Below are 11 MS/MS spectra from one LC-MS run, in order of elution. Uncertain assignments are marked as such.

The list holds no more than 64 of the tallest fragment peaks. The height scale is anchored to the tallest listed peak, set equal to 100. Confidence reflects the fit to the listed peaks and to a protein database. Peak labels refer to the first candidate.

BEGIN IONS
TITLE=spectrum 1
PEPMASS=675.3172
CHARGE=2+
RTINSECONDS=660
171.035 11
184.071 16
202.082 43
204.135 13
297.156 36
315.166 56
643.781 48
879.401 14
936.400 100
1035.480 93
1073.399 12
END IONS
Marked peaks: 184.071 -> b2-H2O | 202.082 -> b2 | 204.135 -> y2 | 297.156 -> b3-H2O | 315.166 -> b3 | 879.401 -> y8 | 936.400 -> y9 | 1035.480 -> y10
Candidates:
- NSIVGSGC[Propionamide]EVEGK, long shot

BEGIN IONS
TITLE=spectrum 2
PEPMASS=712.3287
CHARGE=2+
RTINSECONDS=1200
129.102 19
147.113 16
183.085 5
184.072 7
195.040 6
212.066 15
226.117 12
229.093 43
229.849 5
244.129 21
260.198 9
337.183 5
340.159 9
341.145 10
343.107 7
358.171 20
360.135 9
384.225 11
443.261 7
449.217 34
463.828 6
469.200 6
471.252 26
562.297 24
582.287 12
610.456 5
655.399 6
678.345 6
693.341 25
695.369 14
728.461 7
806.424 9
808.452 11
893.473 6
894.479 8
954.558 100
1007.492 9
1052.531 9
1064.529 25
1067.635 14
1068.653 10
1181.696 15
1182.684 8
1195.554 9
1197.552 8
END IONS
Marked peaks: 129.102 -> y1-H2O | 147.113 -> y1 | 212.066 -> b2-NH3 | 229.093 -> b2 | 343.107 -> b3-NH3 | 360.135 -> b3 | 449.217 -> y4 | 562.297 -> y5 | 693.341 -> y6 | 806.424 -> y7 | 893.473 -> y8 | 1007.492 -> y9 | 1064.529 -> y10 | 1195.554 -> y11
Candidates:
- NNMGNSLMIGC[Propionamide]AK, likely

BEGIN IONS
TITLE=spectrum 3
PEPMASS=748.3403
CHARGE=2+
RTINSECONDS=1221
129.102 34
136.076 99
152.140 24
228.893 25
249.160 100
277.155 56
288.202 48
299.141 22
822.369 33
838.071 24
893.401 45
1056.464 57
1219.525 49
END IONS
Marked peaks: 129.102 -> y1-H2O | 136.076 -> imm. Y | 249.160 -> a2 | 277.155 -> b2 | 822.369 -> y7 | 893.401 -> y8 | 1056.464 -> y9 | 1219.525 -> y10
Candidates:
- YIYYAC[Propionamide]GDSIEK, long shot

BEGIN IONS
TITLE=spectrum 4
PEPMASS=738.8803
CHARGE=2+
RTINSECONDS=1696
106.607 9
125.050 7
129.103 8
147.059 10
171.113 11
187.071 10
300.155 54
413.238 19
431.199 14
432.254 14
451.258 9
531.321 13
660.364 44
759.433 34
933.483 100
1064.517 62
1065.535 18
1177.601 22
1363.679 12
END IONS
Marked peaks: 171.113 -> b2 | 187.071 -> int(GE) | 300.155 -> b3 | 413.238 -> b4 | 432.254 -> y4 | 531.321 -> y5 | 660.364 -> y6 | 759.433 -> y7 | 933.483 -> y8 | 1064.517 -> y9 | 1177.601 -> y10
Candidates:
- IGELMC[Propionamide]VEVASVR, very likely

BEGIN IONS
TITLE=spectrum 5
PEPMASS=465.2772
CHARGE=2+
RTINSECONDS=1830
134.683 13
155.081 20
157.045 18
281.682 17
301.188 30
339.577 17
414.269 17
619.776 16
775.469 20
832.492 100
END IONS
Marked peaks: 155.081 -> b2 | 301.188 -> y3 | 414.269 -> y4 | 775.469 -> y7 | 832.492 -> y8
Candidates:
- PGFTIIGPK, near certain

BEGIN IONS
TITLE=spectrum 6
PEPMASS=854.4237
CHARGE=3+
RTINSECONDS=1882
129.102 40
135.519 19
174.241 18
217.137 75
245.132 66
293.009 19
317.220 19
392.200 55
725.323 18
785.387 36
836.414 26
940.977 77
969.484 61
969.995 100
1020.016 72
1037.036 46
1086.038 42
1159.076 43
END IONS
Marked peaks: 129.102 -> y1-H2O | 217.137 -> a2 | 245.132 -> b2 | 317.220 -> y3 | 392.200 -> b3 | 785.387 -> y15++ | 940.977 -> y18++ | 969.484 -> y19++ | 969.995 -> y19++ iso1 | 1020.016 -> y20++ | 1159.076 -> y22++
Candidates:
- MIFMTGPLTGTAASC[Propionamide]SGRYEVVAK, long shot

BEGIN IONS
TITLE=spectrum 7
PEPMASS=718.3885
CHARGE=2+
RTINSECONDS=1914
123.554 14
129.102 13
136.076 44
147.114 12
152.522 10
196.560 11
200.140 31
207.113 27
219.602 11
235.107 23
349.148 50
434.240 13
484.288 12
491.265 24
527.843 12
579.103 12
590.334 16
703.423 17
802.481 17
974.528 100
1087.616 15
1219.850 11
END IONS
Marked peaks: 129.102 -> y1-H2O | 136.076 -> imm. Y | 147.114 -> y1 | 207.113 -> a2 | 235.107 -> b2 | 349.148 -> b3 | 491.265 -> y4 | 590.334 -> y5 | 703.423 -> y6 | 802.481 -> y7 | 974.528 -> y9 | 1087.616 -> y10
Candidates:
- YANIGDVIVC[Propionamide]AVK, toss-up

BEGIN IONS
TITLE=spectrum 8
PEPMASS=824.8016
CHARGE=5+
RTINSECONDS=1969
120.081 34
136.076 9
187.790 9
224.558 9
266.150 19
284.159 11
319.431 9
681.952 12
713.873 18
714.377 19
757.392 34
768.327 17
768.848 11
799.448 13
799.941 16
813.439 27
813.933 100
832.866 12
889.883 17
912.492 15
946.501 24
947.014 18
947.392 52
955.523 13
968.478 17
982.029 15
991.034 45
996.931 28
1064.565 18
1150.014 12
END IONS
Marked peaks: 120.081 -> imm. F | 136.076 -> imm. Y | 266.150 -> int(PVS-H2O) | 284.159 -> int(PVS) | 713.873 -> b12++ | 714.377 -> b12++ iso1 | 757.392 -> b13++ | 813.933 -> b14++ | 832.866 -> y15++ | 889.883 -> y16++ | 946.501 -> b17-H2O++ | 947.392 -> y17++ | 955.523 -> b17++ | 968.478 -> y9 | 982.029 -> b18-H2O++ | 991.034 -> b18++ | 996.931 -> y18++ | 1064.565 -> b19++
Candidates:
- EILRPVNRFEGN[Deamidated]SIPVSAFVDNEDGTYMAGSSAYEKR, toss-up
- EILRPVN[Deamidated]RFEGNSIPVSAFVDNEDGTYMAGSSAYEKR, toss-up
The fragments leave the site open.

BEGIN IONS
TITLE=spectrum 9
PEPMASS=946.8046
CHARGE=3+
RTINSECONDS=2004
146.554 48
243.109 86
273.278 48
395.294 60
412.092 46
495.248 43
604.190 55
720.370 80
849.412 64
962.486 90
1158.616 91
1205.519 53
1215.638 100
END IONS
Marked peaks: 243.109 -> b3 | 720.370 -> y6 | 849.412 -> y7 | 1158.616 -> y10 | 1215.638 -> y11
Candidates:
- GNAIGMSSVVTTETFQGPVIETQC[Propionamide]IGK, long shot

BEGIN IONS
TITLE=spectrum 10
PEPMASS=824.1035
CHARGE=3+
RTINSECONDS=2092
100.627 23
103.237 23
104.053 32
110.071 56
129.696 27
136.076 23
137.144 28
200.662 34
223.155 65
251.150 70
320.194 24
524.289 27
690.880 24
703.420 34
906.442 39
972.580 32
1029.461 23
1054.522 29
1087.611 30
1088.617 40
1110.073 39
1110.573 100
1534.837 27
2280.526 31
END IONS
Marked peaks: 104.053 -> imm. M | 110.071 -> imm. H | 223.155 -> a2 | 251.150 -> b2 | 703.420 -> y6 | 972.580 -> y9 | 1087.611 -> y10 | 1088.617 -> y10 iso1 | 1110.073 -> y20++ | 1110.573 -> y20++ iso1 | 1534.837 -> y14
Candidates:
- HIINDQTIGMMKDGVILINTSR selected as M+1, toss-up

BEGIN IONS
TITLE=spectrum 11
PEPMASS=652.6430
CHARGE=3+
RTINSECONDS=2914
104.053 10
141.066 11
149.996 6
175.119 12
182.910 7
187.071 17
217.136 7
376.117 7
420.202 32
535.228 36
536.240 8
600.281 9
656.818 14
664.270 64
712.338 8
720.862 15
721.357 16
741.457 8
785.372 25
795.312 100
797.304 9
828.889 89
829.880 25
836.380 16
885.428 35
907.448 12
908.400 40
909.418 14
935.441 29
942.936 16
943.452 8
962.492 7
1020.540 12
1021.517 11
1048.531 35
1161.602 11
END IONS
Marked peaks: none
Candidates: unassigned

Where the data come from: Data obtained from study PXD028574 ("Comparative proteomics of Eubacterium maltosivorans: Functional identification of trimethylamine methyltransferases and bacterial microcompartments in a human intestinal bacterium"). Taxonomy: Eubacterium maltosivorans. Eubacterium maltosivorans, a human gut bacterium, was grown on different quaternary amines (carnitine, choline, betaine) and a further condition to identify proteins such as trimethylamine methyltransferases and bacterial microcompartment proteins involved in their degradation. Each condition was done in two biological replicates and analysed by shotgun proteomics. The sample: material: cells; medium: basal medium with 2.5 g/L peptone and 2.5 g/L yeast extract; time: late exponential phase. Proteins were proteolysed with trypsin. The instrument in this experiment was Orbitrap Exploris 480; ions were fragmented by HCD.